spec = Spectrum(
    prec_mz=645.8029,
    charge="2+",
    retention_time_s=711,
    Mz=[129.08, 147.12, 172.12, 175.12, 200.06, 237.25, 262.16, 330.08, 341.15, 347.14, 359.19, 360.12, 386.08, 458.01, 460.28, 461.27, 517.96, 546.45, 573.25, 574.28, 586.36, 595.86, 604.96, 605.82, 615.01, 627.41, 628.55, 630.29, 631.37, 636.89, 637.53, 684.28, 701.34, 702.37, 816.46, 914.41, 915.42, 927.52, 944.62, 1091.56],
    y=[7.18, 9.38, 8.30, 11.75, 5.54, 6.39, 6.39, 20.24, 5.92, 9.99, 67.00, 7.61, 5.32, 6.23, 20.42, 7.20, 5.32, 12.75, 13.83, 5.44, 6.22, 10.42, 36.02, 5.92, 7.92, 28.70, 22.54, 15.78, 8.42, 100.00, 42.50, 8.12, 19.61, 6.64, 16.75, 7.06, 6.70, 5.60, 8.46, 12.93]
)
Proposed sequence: QAM(+15.99)QDAGLTPDK, 99%
Modified residues: oxidation on M3
Chemical formula: C52H87N15O21S
Share of listed intensity explained: 66%
Cleavages seen: 9 of 11
From protein: Chaperone protein DnaK (dnaK, B8I305)
Organism: Ruminiclostridium cellulolyticum
Observed mass: 1289.591 Da
Order not shown by the fragments: Q1-A2, G7-L8
Peak labels: 147.12 = y1+ +K | 262.16 = y2+ +D | 359.19 = y3+ +P | 460.28 = y4+ +T | 630.29 = y6+ +GL | 701.34 = y7+ +A | 816.46 = y8+ +D | 944.62 = y9+ +Q | 1091.56 = y10+ +M(+15.99) | 546.45 = y10++ | 200.06 = b2+ +QA | 347.14 = b3+ +M(+15.99) | 129.08 = y1-H2O+ | 341.15 = y3-H2O+ | 684.28 = y7-NH3+ | 927.52 = y9-NH3+ | 330.08 = b3-NH3+ | 914.41 = b9-H2O+ | 172.12 = a2+ | 573.25 = b5-NH3+ or y5+ | 636.89 = precursor-H2O++ | 360.12 = y3+ iso1 | 461.27 = y4+ iso1 | 631.37 = y6+ iso1 | 702.37 = y7+ iso1

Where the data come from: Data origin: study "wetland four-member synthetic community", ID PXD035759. Sample details: organism: Ruminiclostridium cellulolyticum + Desulfovibrio vulgaris + Methanospirillum hungatei + Methanosaeta concilii; strain: H10 + Hildenborough + JF-1 + GP6; material: cells (quad-culture cell pellet); medium: modified VM medium with 10 g/L cellulose. Protein digestion was performed with trypsin. These are HCD spectra acquired on LTQ Orbitrap Elite. Low-resolution MS/MS; allow 0.5 m/z on fragment masses.